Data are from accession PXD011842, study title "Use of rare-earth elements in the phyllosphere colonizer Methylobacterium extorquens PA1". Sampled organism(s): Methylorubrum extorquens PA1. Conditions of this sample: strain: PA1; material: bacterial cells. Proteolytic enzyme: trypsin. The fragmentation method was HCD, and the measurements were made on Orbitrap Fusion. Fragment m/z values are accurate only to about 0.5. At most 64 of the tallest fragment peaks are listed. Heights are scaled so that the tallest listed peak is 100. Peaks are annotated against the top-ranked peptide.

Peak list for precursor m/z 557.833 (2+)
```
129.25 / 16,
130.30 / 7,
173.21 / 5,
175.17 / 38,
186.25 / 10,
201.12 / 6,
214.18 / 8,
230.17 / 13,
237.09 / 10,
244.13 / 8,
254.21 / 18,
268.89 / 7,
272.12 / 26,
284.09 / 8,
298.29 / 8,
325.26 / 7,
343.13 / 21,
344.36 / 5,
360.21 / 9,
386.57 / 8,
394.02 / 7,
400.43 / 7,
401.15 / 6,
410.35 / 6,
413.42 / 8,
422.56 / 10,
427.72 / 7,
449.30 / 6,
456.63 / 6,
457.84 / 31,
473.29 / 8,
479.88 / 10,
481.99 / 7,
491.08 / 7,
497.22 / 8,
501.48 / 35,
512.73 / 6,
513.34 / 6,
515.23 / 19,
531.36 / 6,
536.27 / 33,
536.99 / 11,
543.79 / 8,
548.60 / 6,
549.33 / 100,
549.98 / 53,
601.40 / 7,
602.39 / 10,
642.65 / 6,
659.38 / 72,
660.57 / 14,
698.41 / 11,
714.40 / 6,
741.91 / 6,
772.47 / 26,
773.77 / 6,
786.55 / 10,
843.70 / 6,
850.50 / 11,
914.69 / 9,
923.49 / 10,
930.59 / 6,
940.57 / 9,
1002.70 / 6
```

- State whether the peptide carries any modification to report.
  No, nothing to report.

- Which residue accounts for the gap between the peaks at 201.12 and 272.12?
  They sit 71.00 apart, and that matches alanine (A) (residue mass 71.04).

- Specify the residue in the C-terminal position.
  R = arginine.

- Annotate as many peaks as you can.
  173.21 a2, 175.17 y1, 201.12 b2, 244.13 a3, 254.21 b3-H2O, 272.12 b3, 325.26 b4-H2O, 343.13 b4, 360.21 y3, 422.56 y8(2+), 457.84 y9(2+), 473.29 y4, 501.48 y10(2+), 513.34 b6, 602.39 y5, 659.38 y6, 660.57 y6 13C, 772.47 y7, 914.69 y9, 923.49 b10-NH3, 940.57 b10

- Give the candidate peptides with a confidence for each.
  #1 LSAALGEIGKR	99%

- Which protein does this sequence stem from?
  DUF1285 domain-containing protein (KEC54_08480, A0AAX3WIZ1), residues 14 to 24 (not unique: other genes encoding it, 2).